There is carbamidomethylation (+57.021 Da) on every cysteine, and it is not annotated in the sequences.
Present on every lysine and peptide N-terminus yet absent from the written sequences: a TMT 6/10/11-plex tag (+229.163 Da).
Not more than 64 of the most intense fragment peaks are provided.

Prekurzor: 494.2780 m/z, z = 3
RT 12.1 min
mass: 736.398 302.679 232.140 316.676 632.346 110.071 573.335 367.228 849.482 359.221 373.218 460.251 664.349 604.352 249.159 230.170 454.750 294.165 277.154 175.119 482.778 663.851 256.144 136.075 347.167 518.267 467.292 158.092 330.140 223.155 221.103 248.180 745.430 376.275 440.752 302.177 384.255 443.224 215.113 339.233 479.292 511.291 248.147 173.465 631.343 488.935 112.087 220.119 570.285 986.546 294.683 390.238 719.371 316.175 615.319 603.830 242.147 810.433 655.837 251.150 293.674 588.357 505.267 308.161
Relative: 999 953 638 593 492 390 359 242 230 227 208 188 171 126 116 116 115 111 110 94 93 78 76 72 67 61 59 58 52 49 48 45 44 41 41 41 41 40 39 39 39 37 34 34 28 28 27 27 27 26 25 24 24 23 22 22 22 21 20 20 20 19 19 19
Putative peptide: HQHIYIIDGR [99%]
Mods: only the fixed ones
Precursor mass error: -1.9 ppm
Cleavages seen: 9 of 9
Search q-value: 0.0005
Residues the ladder does not order: none
Interpreted peaks:
- H immonium, 110.071
- R-NH3 immonium, 112.087
- Y immonium, 136.075
- y1-NH3, 158.092
- y1, 175.119
- y2-NH3, 215.113
- int(HI-CO), 223.155
- tag ion, 230.170
- y2, 232.140
- b2++, 248.147
- int(IY-CO), 249.159
- int(HI), 251.150
- int(IY), 277.154
- b3-NH3++, 308.161
- b3++, 316.676
- y3-NH3, 330.140
- a1, 339.233
- y3, 347.167
- b1, 367.228
- b4++, 373.218
- int(IYI), 390.238
- y4-NH3, 443.224
- b5++, 454.750
- y4, 460.251
- a2, 467.292
- int(YIID), 505.267
- b6++, 511.291
- y5, 573.335
- a3, 604.352
- b3-NH3, 615.319
- b3, 632.346
- y6-NH3, 719.371
- y6, 736.398
- b4, 745.430
- y7, 849.482
- y8, 986.546

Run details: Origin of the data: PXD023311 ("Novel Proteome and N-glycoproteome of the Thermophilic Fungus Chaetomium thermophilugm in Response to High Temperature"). Source organism: Thermochaetoides thermophila. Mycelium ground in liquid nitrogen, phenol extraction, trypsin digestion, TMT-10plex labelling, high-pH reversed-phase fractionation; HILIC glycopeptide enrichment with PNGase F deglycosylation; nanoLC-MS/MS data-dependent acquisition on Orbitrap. Conditions of this sample: strain: CGMCC 3.17990; material: mycelium; medium: CCM medium; time: 3 days growth; temperature: 30, 50 and 55 °C mixed in one TMT set; fraction: 5. Peptides were generated by digestion with trypsin. Acquisition details: instrument Q Exactive Plus, fragmentation HCD.